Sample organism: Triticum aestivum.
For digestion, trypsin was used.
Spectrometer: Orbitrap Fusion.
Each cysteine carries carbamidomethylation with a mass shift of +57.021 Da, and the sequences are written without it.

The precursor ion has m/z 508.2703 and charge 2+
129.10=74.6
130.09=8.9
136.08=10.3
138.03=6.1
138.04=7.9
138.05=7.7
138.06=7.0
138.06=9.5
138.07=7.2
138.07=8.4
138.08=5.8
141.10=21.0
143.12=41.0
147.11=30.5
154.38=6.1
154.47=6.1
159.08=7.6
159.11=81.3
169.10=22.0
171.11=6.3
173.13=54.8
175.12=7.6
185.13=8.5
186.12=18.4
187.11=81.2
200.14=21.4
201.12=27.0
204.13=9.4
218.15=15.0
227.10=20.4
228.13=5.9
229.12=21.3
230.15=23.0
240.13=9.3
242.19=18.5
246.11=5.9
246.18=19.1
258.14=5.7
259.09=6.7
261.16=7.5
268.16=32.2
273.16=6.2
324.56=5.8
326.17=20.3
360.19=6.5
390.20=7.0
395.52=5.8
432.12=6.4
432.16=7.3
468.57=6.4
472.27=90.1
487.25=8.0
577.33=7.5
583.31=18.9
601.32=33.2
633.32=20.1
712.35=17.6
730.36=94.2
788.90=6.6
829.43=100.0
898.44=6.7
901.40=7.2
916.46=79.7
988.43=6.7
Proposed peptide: VSVEEPEVK [almost certain, 99%]
Theoretical neutral mass: 1014.5233 Da | Observed mass: 1014.526 Da | Residues the ladder does not order: P6-E7
What each peak is: 129.10 y1-H2O; 130.09 y1-NH3; 147.11 y1; 159.11 a2; 169.10 b2-H2O; 187.11 b2; 201.12 int(VE-CO); 227.10 int(EP); 229.12 int(VE); 246.18 y2; 259.09 int(EE); 268.16 b3-H2O; 326.17 int(PEV); 472.27 y4; 583.31 y5-H2O; 601.32 y5; 712.35 y6-H2O; 730.36 y6; 829.43 y7; 898.44 y8-H2O; 916.46 y8